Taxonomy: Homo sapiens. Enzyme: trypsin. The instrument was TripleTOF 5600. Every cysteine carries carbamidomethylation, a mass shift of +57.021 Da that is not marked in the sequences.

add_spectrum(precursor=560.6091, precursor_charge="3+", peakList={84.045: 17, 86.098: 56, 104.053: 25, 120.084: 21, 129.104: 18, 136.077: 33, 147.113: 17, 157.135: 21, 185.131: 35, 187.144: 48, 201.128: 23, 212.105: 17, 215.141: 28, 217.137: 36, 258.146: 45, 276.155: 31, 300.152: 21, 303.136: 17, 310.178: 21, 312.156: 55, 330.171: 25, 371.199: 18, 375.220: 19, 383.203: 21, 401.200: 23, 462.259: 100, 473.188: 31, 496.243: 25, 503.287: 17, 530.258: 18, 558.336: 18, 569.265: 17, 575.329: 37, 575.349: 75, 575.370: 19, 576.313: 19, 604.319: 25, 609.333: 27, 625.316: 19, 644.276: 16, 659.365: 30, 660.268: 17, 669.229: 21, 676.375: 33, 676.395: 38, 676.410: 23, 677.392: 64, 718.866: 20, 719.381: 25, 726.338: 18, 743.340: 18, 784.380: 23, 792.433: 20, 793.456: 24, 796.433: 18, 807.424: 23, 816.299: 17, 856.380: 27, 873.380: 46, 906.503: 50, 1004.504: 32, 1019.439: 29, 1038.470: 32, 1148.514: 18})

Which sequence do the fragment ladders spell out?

A neutral mass of 1678.805 Da follows from the precursor at m/z 560.6091 with charge 3+.

y ions: C-terminus first, starting mass water plus a proton (19.018):
y1 147.113: +128.095 = K
y2 276.155: +129.042 = E
y3 375.220: +99.065 = V
y4 462.259: +87.039 = S
y5 575.349: +113.090 = L/I
y6 676.395: +101.046 = T
y7 807.424: +131.029 = M
From the final y ion to the whole peptide (MH+): 872.39 = unidentified residues

b series, reading in from the N-terminus, initial value a proton (1.007):
b2 185.131: +184.124 = possibly A + L/I
b3 300.152: +115.021 = D
b4 401.200: +101.048 = T
b? 873.380: +472.180 = unidentified residues

Together the steps give {184.124}DT{472.180}MTLSVEK, with each open stretch written as its mass. I and L are not distinguished.

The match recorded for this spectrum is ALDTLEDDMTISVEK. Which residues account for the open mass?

184.124 = AL (calculated 184.121)
472.180 = LEDD (calculated 472.181)
The whole peptide comes to 1678.797 Da, against 1678.805 measured.

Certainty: 99%
Explained peaks: 84.045: E-H2O immonium | 86.098: L/I immonium | 104.053: M immonium | 129.104: y1-H2O | 147.113: y1 | 157.135: a2 | 185.131: b2 | 258.146: y2-H2O | 276.155: y2 | 300.152: b3 | 375.220: y3 | 401.200: b4 | 462.259: y4 | 473.188: int(LEDD) | 575.349: y5 | 625.316: b6-H2O | 659.365: y6-NH3 | 676.395: y6 | 807.424: y7 | 873.380: b8 | 1148.514: y10-H2O